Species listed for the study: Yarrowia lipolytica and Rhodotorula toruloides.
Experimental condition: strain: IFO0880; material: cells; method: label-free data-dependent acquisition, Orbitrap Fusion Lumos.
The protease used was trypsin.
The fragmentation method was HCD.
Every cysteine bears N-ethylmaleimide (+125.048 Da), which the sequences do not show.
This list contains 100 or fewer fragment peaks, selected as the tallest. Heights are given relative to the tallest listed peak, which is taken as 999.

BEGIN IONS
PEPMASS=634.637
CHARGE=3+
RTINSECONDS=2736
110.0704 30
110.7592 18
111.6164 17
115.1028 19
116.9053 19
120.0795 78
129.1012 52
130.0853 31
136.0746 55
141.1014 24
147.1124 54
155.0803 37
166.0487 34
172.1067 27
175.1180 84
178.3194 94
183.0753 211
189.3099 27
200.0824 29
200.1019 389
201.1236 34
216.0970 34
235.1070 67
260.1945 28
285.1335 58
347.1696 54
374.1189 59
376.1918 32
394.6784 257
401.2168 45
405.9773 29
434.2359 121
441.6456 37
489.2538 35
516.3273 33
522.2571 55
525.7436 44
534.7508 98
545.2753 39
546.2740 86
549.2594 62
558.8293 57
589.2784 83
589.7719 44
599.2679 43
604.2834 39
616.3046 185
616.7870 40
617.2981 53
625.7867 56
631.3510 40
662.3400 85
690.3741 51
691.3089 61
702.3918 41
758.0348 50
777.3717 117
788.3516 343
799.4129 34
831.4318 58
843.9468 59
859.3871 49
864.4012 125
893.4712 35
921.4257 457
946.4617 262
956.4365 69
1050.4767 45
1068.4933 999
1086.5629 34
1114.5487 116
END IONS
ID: RFLVDAEDPAPSEANDR
Posterior probability: 99%
Alternatives: none
Molecular formula: C80H124N24O30; Backbone bonds with an ion: 8 of 16; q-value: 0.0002
Peaks accounted for:
- imm. F, 120.0795
- y1, 175.1180
- y7^2+, 394.6784
- b4, 516.3273
- b9^2+, 522.2571
- b10-NH3^2+, 549.2594
- b5, 631.3510
- b6, 702.3918
- y7, 788.3516
- b7, 831.4318
- y8, 859.3871
- b16^2+, 864.4012
- b8, 946.4617
- y9, 956.4365
- b10, 1114.5487